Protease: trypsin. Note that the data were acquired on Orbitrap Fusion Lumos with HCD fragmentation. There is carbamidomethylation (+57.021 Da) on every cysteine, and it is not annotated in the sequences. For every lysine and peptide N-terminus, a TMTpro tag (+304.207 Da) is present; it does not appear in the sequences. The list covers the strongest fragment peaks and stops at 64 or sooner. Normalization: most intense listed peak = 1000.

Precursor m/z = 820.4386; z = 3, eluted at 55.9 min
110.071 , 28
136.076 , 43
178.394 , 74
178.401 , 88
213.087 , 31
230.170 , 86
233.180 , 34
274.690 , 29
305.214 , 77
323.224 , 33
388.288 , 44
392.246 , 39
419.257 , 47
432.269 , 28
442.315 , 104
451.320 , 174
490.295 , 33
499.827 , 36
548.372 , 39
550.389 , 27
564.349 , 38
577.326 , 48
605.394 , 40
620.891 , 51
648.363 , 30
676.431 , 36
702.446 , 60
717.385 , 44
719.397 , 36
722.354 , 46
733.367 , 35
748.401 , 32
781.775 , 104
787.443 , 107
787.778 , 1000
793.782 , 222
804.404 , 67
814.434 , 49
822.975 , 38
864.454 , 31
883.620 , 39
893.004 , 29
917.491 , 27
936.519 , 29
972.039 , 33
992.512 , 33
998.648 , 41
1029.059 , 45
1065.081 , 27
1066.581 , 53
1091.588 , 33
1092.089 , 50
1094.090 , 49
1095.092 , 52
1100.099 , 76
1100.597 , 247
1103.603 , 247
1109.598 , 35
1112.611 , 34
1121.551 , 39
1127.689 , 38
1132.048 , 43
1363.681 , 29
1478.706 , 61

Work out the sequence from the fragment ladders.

Given a precursor m/z of 820.4386 and a charge of 3+, the neutral mass equals 2458.294 Da.

y ladder from the C-terminus, baseline water + proton = 19.018:
y1 451.320: +432.302 = K(+304.21)
y2 883.620: +432.300 = K(+304.21)
y3 998.648: +115.028 = D
y4 1127.689: +129.041 = E
Taking the last y ion from MH+ leaves 1331.61 = a gap, left open

b series, read from the N-terminus, starting from a proton (1.007):
b1 419.257: +418.250 = N with the terminal +304.21
b2 490.295: +71.038 = A
b3 577.326: +87.031 = S
b4 648.363: +71.037 = A

Given the precursor mass, the b ion at 648.363 and the y ion at 1127.689 break bonds that are 684.26 apart: a gap, left open

Partial sequence: NASA[gap 684.26]EDKK.

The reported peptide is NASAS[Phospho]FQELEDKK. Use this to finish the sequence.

- S[Phospho]FQEL: calculated 684.252, observed 684.26
Calculated mass 2458.293 Da; observed 2458.294 Da.

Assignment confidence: very strong, 99%
Identified fragments: intact tag = 305.214 | b1 = 419.257 | y2(2+) = 442.315 | y1 = 451.320 | b2 = 490.295 | y3(2+) = 499.827 | y4(2+) = 564.349 | b3 = 577.326 | y5(2+) = 620.891 | b4 = 648.363 | b5-H3PO4 = 717.385 | precursor-H3PO4(3+) = 787.778 | precursor-H2O(3+) = 814.434 | y8(2+) = 822.975 | b6-H3PO4 = 864.454 | y2 = 883.620 | y10-H3PO4(2+) = 893.004 | y11-H3PO4(2+) = 936.519 | y12-H3PO4(2+) = 972.039 | b7-H3PO4 = 992.512 | y3 = 998.648 | b8-H3PO4 = 1121.551 | y4 = 1127.689 | b10-H3PO4 = 1363.681 | b11-H3PO4 = 1478.706